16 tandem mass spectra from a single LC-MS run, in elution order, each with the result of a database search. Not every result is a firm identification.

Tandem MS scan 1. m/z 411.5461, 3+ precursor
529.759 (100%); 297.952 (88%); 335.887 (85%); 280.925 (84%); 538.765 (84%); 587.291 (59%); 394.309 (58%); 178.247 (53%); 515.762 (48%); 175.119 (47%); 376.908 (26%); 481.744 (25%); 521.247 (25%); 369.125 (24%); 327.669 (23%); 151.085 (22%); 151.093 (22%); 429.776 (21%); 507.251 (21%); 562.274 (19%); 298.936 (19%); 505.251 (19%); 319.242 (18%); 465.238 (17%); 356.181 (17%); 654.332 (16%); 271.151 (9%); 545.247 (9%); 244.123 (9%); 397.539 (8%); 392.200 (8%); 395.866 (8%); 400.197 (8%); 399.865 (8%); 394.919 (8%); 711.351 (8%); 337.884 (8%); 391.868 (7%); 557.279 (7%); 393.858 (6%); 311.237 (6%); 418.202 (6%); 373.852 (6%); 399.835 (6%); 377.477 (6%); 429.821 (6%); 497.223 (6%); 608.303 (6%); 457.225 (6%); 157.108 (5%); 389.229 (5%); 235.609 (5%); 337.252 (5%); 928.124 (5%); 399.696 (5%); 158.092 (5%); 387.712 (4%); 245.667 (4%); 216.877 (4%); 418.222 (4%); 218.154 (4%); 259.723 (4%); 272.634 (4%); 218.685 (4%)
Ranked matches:
  RNFSGPRNER, almost certain, 99%
Peak identities: {"y1-H2O+": 157.108, "y1-NH3+": 158.092, "y1+": 175.119, "b4-H2O++": 244.123, "b2+": 271.151, "b5-H2O++": 272.634, "y5-NH3++": 327.669, "y6-NH3++": 356.181, "y7-NH3++": 399.696, "y3-H2O+": 400.197, "y3+": 418.202, "b3+": 418.222, "b8++": 465.238, "y8++": 481.744, "b4+": 505.251, "b9-NH3++": 521.247, "b9++": 529.759, "y9++": 538.765, "b5-NH3+": 545.247, "y4-NH3+": 557.279, "b5+": 562.274, "y5-NH3+": 654.332, "y6-NH3+": 711.351}

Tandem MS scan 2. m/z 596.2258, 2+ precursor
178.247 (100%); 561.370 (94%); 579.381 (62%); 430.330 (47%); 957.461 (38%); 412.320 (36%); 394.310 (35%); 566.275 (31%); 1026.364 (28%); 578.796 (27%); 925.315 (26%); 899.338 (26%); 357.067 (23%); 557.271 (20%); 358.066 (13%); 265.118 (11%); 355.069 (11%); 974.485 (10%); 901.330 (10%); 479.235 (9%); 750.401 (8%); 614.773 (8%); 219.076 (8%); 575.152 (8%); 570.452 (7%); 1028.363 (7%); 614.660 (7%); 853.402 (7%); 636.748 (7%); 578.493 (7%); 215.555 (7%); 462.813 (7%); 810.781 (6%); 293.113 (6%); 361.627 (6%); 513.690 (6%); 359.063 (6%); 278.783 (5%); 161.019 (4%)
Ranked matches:
  EYCIQGDNCF, about even, 60%
Peak identities: {"a2+": 265.118, "b2+": 293.113, "y8+": 899.338, "b9+": 1026.364}

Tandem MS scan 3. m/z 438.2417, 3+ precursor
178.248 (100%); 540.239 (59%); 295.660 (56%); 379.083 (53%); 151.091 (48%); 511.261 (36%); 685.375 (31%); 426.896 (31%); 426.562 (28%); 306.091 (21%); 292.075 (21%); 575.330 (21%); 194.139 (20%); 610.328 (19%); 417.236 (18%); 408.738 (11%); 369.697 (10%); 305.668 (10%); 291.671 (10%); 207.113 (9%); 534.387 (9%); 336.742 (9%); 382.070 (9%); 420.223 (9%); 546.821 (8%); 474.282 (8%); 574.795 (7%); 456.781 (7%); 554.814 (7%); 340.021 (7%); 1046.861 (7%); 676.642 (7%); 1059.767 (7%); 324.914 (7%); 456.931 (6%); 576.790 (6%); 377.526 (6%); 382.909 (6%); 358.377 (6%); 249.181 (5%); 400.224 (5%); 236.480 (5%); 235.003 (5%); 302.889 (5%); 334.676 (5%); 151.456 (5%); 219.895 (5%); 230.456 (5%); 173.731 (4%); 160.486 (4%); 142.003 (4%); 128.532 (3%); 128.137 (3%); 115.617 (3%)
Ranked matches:
  REPAGVQTLRW, almost certain, 99%
Peak identities: {"b6++": 305.668, "b7++": 369.697, "b8++": 420.223, "y3+": 474.282, "b5+": 511.261, "b10++": 554.814, "y4+": 575.330, "b6+": 610.328, "y5-H2O+": 685.375}

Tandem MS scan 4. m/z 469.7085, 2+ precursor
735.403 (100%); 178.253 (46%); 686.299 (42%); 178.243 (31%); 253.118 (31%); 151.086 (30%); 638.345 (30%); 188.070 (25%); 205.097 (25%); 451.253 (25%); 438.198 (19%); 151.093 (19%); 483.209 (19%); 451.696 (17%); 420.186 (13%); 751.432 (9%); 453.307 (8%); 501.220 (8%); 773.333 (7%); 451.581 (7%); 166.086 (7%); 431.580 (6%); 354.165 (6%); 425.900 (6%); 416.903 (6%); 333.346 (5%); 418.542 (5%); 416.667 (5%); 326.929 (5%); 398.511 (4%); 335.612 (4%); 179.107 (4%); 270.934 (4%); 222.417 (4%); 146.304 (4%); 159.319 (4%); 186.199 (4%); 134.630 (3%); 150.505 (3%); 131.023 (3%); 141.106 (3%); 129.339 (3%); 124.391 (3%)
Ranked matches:
  EELEGQSF, highly likely, 85%
Peak identities: {"y1+": 166.086, "y2+": 253.118, "b3-H2O+": 354.165, "y4-H2O+": 420.186, "y4+": 438.198, "b4-H2O+": 483.209, "b4+": 501.220, "b6+": 686.299, "b7+": 773.333}

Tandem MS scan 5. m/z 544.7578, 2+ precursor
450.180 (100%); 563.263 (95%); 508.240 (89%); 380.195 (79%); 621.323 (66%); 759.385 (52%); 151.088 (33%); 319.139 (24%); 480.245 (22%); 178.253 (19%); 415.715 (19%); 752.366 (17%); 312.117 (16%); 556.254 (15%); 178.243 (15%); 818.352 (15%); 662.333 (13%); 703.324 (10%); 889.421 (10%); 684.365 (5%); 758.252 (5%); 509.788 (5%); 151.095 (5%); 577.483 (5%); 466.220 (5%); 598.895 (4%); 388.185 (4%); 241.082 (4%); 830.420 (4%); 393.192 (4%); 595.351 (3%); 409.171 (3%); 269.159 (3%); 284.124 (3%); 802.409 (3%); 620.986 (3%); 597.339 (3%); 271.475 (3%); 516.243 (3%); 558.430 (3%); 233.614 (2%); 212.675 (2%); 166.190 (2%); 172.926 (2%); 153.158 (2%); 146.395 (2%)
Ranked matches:
  EEAPVLMHY, almost certain, 99%
Peak identities: {"b2-H2O+": 241.082, "b3-H2O+": 312.117, "y2+": 319.139, "y6++": 380.195, "b4-H2O+": 409.171, "y7++": 415.715, "y3+": 450.180, "b5-H2O+": 508.240, "y4+": 563.263, "b6-H2O+": 621.323, "y5+": 662.333, "b7-H2O+": 752.366, "y6+": 759.385, "y7+": 830.420, "b8-H2O+": 889.421}
Likely interfering peptide: GTLDFYM[Oxidation]AR (2+), giving y3+ 393.192, y4+ 556.254, y5+ 703.324, y6+ 818.352

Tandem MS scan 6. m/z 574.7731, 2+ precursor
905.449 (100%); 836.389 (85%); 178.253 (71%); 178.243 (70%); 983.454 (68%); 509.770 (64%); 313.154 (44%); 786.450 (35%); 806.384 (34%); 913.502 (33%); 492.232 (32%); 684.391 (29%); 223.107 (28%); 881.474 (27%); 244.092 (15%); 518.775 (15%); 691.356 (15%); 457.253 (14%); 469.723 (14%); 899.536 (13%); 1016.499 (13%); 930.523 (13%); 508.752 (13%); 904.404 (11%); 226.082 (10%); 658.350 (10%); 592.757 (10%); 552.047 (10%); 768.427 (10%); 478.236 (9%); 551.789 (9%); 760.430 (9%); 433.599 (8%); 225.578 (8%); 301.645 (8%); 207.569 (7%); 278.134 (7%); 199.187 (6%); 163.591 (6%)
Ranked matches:
  NEVDVHAAFF, almost certain, 99%
Peak identities: {"b2-H2O+": 226.082, "b2+": 244.092, "y2+": 313.154, "b9++": 492.232, "y6+": 691.356, "y7+": 806.384, "b8+": 836.389, "y8+": 905.449, "b9+": 983.454}

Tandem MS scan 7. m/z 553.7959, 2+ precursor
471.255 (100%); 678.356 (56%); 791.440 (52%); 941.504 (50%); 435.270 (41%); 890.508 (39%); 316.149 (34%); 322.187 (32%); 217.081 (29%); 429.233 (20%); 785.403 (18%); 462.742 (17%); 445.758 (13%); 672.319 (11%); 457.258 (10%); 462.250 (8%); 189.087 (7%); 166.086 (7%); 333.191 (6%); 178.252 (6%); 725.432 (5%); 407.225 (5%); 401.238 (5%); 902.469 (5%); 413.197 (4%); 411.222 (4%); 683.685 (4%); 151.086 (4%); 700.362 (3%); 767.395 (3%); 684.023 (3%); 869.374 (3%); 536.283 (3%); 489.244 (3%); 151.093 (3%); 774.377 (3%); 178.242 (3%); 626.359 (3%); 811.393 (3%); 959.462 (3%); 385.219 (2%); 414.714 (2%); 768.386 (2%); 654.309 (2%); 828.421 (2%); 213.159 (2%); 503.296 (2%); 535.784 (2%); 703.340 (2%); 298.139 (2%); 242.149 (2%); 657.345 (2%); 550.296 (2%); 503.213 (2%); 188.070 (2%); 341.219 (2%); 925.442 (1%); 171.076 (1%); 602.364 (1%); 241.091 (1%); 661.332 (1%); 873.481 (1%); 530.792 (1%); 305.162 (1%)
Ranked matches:
  SEVLQDLRF, almost certain, 99%
Peak identities: {"y1+": 166.086, "a2+": 189.087, "int. VL": 213.159, "b2+": 217.081, "int. LQ": 242.149, "b3-H2O+": 298.139, "y2-NH3+": 305.162, "b3+": 316.149, "y2+": 322.187, "int. VLQ": 341.219, "int. DLR": 385.219, "a4+": 401.238, "b4-H2O+": 411.222, "b4+": 429.233, "y3+": 435.270, "y7++": 445.758, "b8-H2O++": 462.250, "b8-NH3++": 462.742, "b8++": 471.255, "y4+": 550.296, "b6-H2O+": 654.309, "y5-NH3+": 661.332, "b6+": 672.319, "y5+": 678.356, "b7-H2O+": 767.395, "b7+": 785.403, "y6+": 791.440, "y7-NH3+": 873.481, "y7+": 890.508, "b8+": 941.504}

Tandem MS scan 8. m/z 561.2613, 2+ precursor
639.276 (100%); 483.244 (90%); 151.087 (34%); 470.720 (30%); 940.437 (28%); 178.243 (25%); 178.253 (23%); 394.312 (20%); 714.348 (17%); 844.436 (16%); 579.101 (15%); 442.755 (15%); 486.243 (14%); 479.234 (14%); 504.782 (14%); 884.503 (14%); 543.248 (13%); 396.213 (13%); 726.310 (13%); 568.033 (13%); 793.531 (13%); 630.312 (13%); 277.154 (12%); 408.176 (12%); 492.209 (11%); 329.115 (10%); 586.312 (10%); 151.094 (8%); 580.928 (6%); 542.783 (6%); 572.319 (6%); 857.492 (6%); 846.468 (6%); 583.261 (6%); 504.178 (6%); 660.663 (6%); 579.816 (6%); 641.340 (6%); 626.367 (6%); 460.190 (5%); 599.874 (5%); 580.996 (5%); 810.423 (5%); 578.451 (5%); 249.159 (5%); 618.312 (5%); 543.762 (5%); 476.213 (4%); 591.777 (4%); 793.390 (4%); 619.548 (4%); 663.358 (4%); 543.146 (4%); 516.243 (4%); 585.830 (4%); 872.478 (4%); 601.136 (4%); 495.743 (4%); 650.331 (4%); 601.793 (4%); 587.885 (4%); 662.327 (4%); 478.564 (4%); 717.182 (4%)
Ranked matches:
  AEQYFSTLY, almost certain, 99%
Peak identities: {"y2-H2O+": 277.154, "y3+": 396.213, "y4+": 483.244, "b4+": 492.209, "y5+": 630.312, "b5+": 639.276, "b6+": 726.310, "b8+": 940.437}

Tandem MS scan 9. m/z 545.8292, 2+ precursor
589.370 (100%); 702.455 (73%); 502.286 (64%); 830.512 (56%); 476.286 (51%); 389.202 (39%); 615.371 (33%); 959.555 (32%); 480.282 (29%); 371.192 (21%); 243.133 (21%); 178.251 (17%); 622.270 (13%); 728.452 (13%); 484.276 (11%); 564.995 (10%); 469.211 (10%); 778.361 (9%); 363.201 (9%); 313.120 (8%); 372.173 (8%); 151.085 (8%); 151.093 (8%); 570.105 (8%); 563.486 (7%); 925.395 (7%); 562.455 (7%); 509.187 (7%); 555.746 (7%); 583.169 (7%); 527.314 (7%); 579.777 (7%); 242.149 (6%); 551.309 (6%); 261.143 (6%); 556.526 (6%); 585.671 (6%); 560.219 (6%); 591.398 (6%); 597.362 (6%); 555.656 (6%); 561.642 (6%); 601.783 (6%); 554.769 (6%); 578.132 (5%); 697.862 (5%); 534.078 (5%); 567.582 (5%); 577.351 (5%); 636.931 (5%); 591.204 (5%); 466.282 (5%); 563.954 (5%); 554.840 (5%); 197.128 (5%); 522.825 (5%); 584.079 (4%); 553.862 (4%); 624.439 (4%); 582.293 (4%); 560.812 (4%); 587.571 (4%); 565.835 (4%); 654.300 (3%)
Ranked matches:
  KYALLLQEL, more likely than not, 70%
  FKSLLIQEL, less likely, 30%
The fragments do not clearly separate these candidates.
Peak identities (top candidate): {"int. LQ": 242.149, "y2-H2O+": 243.133, "y2+": 261.143, "b3+": 363.201, "y3-H2O+": 371.192, "y3-NH3+": 372.173, "y3+": 389.202, "b4+": 476.286, "b8++": 480.282, "y4-H2O+": 484.276, "y4+": 502.286, "b5+": 589.370, "y5-H2O+": 597.362, "y5+": 615.371, "b6+": 702.455, "y6+": 728.452, "b7+": 830.512, "b8+": 959.555}

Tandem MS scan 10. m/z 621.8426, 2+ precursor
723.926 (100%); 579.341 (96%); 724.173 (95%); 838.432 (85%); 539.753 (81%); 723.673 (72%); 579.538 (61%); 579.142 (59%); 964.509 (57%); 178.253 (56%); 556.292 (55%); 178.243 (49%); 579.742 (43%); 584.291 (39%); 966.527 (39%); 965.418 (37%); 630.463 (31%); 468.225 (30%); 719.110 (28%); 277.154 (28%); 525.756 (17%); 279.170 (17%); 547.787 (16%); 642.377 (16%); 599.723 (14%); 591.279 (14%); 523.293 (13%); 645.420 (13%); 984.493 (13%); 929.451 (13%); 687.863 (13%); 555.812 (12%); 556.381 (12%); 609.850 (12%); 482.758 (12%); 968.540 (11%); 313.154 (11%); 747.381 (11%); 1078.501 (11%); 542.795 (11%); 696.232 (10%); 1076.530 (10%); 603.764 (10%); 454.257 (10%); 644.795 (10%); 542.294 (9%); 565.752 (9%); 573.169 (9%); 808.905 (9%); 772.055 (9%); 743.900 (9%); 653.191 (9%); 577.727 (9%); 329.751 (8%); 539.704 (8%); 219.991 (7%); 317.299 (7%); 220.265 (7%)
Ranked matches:
  IYKPVTDFFL, highly likely, 90%
Peak identities: {"b2+": 277.154, "y2+": 279.170, "b8++": 482.758, "b9++": 556.292, "y7+": 838.432, "b8+": 964.509, "y8+": 966.527}

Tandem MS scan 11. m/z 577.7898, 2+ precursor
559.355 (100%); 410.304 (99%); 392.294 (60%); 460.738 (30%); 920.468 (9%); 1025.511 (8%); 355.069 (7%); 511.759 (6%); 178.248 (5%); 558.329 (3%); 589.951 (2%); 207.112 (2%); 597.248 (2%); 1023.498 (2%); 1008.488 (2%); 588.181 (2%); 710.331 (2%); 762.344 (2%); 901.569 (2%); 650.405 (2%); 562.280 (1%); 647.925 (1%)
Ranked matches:
  AYPILYMHF, highly likely, 90%
Peak identities: {"a2+": 207.112, "y7++": 460.738, "b5+": 558.329, "y4+": 597.248, "y5+": 710.331, "y7+": 920.468}

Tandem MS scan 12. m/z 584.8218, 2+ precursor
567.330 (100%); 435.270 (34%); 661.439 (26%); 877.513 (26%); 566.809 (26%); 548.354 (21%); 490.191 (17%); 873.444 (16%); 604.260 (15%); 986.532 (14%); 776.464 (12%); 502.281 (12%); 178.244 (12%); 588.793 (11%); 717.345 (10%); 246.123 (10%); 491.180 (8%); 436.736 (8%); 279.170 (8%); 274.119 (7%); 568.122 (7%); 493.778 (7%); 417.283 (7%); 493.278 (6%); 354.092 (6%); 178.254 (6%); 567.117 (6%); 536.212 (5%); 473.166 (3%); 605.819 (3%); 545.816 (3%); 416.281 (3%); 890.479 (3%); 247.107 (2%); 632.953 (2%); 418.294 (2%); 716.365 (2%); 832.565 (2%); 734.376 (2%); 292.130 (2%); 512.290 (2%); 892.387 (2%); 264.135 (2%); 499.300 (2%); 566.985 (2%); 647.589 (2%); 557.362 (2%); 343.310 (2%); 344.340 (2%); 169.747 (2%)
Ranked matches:
  QYTDLLRLF, almost certain, 99%
Peak identities: {"a2+": 264.135, "b2-H2O+": 274.119, "y2+": 279.170, "b2+": 292.130, "y3+": 435.270, "b7-H2O++": 436.736, "b4-H2O+": 490.191, "b4-NH3+": 491.180, "b8-H2O++": 493.278, "b8-H2O++ isotope": 493.778, "b8++": 502.281, "y4+": 548.354, "b5-NH3+": 604.260, "y5+": 661.439, "b6-H2O+": 716.365, "b6-NH3+": 717.345, "b6+": 734.376, "y6+": 776.464, "b7-NH3+": 873.444, "y7+": 877.513, "b7+": 890.479, "b8-NH3+": 986.532}

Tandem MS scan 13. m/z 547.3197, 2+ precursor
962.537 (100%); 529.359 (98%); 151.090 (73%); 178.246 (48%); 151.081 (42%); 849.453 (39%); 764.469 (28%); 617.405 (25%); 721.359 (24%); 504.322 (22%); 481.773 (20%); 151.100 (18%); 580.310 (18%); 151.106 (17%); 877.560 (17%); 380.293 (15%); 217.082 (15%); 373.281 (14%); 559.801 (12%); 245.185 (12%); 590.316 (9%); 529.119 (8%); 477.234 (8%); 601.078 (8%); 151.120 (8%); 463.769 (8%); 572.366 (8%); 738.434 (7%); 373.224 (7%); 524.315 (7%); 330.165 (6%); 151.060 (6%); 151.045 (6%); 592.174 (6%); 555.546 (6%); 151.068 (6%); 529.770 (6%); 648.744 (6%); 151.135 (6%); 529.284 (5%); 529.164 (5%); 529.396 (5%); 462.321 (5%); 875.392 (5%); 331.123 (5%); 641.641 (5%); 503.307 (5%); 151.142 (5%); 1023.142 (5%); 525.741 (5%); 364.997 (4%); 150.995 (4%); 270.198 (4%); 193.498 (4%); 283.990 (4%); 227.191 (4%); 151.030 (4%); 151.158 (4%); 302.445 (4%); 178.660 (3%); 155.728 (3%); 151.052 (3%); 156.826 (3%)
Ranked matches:
  SELFLMKLI, almost certain, 99%
Peak identities: {"b2+": 217.082, "y2+": 245.185, "b3+": 330.165, "int. LMK": 373.224, "y3+": 373.281, "b4+": 477.234, "b8++": 481.773, "y4+": 504.322, "b5+": 590.316, "y5+": 617.405, "b6+": 721.359, "y6+": 764.469, "b7+": 849.453, "y7+": 877.560, "b8+": 962.537}

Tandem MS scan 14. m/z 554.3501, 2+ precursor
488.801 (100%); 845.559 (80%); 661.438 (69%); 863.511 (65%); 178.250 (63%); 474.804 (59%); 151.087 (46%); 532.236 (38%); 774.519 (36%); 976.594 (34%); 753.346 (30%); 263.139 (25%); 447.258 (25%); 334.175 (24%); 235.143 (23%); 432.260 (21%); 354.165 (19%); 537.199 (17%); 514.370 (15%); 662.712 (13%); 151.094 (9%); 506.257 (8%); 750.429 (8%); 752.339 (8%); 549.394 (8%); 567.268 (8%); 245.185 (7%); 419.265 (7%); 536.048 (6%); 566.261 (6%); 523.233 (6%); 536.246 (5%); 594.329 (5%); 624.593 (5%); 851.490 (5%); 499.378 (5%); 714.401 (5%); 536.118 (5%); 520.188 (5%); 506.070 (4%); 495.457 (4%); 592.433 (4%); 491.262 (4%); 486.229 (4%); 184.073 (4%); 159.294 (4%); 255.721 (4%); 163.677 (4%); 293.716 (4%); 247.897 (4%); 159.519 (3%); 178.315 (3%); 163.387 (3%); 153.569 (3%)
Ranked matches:
  VYAIFRILL, almost certain, 99%
Peak identities: {"a2+": 235.143, "y2+": 245.185, "b2+": 263.139, "b3+": 334.175, "a4+": 419.265, "b7++": 432.260, "b4+": 447.258, "b8++": 488.801, "y4+": 514.370, "b5+": 594.329, "y5+": 661.438, "b6+": 750.429, "y6+": 774.519, "y7+": 845.559, "b7+": 863.511, "b8+": 976.594}

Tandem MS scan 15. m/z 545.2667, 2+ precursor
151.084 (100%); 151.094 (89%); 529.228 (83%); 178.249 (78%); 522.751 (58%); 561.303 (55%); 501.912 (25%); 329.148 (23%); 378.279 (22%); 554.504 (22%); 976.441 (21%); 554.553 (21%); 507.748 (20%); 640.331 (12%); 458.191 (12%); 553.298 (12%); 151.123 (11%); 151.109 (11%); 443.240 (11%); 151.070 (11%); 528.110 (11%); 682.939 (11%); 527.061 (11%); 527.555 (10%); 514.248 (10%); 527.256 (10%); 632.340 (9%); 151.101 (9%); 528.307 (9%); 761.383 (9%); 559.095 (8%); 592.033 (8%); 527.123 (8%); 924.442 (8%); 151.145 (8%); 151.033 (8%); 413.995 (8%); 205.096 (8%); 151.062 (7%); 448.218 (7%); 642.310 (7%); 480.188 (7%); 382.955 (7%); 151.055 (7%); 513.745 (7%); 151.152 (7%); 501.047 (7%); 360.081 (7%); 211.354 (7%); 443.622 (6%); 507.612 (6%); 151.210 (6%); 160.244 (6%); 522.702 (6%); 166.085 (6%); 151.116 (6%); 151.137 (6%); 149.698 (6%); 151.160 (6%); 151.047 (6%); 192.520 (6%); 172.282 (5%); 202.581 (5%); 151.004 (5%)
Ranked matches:
  GYLNIAEYF, almost certain, 99%
Peak identities: {"y1+": 166.085, "y2+": 329.148, "b4+": 448.218, "y3+": 458.191, "y4+": 529.228, "b5+": 561.303, "b6+": 632.340, "y5+": 642.310, "b7+": 761.383, "b8+": 924.442}

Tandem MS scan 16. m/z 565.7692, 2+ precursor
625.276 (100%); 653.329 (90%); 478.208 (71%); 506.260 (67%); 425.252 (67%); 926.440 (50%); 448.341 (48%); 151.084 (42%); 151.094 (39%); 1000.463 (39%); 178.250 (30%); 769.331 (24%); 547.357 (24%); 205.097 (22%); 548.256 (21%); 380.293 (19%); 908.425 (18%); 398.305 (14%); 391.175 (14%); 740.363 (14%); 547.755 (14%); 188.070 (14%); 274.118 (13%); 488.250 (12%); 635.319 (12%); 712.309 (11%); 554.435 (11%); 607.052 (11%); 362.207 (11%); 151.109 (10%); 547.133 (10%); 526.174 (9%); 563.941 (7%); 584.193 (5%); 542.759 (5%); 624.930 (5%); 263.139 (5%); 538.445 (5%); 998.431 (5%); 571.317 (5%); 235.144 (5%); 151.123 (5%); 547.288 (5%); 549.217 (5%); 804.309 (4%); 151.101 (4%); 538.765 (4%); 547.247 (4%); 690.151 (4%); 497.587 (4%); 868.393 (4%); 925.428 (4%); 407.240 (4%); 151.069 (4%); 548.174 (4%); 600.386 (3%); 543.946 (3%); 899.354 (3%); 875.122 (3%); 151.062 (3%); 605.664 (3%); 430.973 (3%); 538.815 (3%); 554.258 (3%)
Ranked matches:
  VYVGSFSWW, almost certain, 99%
Peak identities: {"y1+": 205.097, "a2+": 235.144, "b2+": 263.139, "int. SW": 274.118, "b3+": 362.207, "y2+": 391.175, "y3+": 478.208, "b5-H2O+": 488.250, "b5+": 506.260, "y4+": 625.276, "b6-H2O+": 635.319, "b6+": 653.329, "y5+": 712.309, "b7+": 740.363, "y6+": 769.331, "y7+": 868.393, "b8-H2O+": 908.425, "b8+": 926.440}

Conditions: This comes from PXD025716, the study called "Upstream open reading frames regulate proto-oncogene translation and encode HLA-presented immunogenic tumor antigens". The sample material stems from Homo sapiens. These are peptides measured without any protease digest. Fragmentation was carried out by CID.